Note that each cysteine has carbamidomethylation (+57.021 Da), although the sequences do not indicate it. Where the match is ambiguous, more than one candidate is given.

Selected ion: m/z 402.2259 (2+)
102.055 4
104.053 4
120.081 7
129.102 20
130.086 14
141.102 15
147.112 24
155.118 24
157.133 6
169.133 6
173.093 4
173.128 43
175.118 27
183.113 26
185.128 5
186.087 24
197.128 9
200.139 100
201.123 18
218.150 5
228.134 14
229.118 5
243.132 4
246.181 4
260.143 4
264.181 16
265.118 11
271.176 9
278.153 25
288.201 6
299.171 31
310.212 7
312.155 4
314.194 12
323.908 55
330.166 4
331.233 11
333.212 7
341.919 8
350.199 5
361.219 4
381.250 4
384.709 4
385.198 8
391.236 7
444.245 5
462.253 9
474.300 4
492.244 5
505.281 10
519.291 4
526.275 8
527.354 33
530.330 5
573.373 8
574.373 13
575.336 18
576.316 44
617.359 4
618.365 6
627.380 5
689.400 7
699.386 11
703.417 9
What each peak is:
* 104.053 = immonium M
* 129.102 = y1-H2O
* 130.086 = y1-NH3
* 147.112 = y1
* 200.139 = a2
* 228.134 = b2
* 260.143 = y2-H2O
* 271.176 = a3
* 278.153 = y2
* 299.171 = b3
* 391.236 = y3
* 505.281 = y4
* 576.316 = y5
* 689.400 = y6
Sequences that fit:
1. NIANIMK, probability 0.99
Formula: C34H62N10O10S | Precursor mass error: +0.2 ppm | Share of listed intensity explained: 36% | Bonds covered: 6 of 6 | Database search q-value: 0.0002 | Protein's organism: Homo sapiens | Stretches of unproven order: none

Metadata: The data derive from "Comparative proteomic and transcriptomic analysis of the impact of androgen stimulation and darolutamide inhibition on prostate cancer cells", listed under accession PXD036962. The origin of the sample is Homo sapiens. Cleavage enzyme: trypsin. Spectra were acquired by HCD fragmentation; the instrument was Q Exactive Plus.